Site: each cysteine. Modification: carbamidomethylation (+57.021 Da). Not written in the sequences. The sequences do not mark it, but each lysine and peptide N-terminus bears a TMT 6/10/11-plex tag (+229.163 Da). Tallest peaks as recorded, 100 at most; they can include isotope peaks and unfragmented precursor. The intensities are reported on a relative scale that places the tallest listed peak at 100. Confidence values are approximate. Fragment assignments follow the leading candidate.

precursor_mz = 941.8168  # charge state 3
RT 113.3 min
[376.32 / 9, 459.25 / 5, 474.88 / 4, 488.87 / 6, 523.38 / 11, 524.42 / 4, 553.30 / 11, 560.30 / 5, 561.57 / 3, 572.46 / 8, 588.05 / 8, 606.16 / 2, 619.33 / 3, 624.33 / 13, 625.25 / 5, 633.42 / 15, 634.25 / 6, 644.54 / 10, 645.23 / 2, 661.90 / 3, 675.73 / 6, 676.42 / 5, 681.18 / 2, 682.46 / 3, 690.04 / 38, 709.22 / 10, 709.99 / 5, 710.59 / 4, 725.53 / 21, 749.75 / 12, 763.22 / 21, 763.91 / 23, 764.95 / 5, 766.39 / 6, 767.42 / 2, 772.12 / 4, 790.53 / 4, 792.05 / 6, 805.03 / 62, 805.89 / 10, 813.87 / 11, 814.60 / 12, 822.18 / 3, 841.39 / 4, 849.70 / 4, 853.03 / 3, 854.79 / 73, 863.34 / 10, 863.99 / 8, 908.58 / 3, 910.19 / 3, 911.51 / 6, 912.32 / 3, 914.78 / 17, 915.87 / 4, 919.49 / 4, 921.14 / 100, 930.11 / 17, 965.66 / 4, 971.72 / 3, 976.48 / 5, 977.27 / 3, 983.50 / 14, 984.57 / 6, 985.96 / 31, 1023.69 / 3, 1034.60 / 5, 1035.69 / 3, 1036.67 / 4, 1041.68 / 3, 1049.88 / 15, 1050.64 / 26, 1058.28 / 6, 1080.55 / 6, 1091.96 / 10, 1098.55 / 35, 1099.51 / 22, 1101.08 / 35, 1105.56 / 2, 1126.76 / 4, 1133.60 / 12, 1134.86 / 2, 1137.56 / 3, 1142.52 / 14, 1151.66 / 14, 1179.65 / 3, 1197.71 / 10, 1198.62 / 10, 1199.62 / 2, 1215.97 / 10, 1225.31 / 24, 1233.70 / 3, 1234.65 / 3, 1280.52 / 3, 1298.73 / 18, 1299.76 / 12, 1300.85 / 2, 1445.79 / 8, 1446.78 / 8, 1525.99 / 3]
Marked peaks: 376.32 is y1, 523.38 is y2, 524.42 is y2 iso1, 553.30 is b8(2+), 572.46 is b3, 624.33 is y3, 625.25 is y3 iso1, 633.42 is b9(2+), 690.04 is b10(2+), 709.22 is b4, 725.53 is y4, 766.39 is b5, 767.42 is b5 iso1, 805.03 is b12-H2O(2+), 813.87 is b12(2+), 854.79 is y5 or b13-H2O(2+), 863.34 is b13(2+) or b6, 921.14 is b14(2+), 983.50 is y6, 984.57 is y6 iso1, 985.96 is b15(2+), 1049.88 is b16(2+) or y16-NH3(2+), 1058.28 is y16(2+), 1080.55 is y7-H2O, 1098.55 is y7, 1099.51 is y7 iso1, 1105.56 is b8, 1126.76 is y17(2+), 1179.65 is y8-H2O, 1197.71 is y8, 1298.73 is y9, 1299.76 is y9 iso1, 1445.79 is y10, 1446.78 is y10 iso1, 1525.99 is b11
Peptide matches: {"TIQHGPIECLFTVDEETTM[Oxidation]K": "99%"}
Chemical formula: C117[13C]8H201N27[15N]2O40S2; Calculated mass: 2822.4236 Da; Precursor mass error: +1.8 ppm; Intensity explained: 57%; Backbone bonds with an ion: 15 of 19; Protein's organism: Paratrimastix pyriformis; Observed mass: 2822.429 Da; Residues the ladder does not order: T1-Q3, P6-E8

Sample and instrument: Sample source (organism): Paratrimastix pyriformis. Sample details: material: cells; tmt channels: differential centrifugation subcellular fractions (LOPIT). Protease used: trypsin. Mass spectrometer: Orbitrap Fusion. Fragmentation method: CID. Fragment tolerance: 0.5 m/z.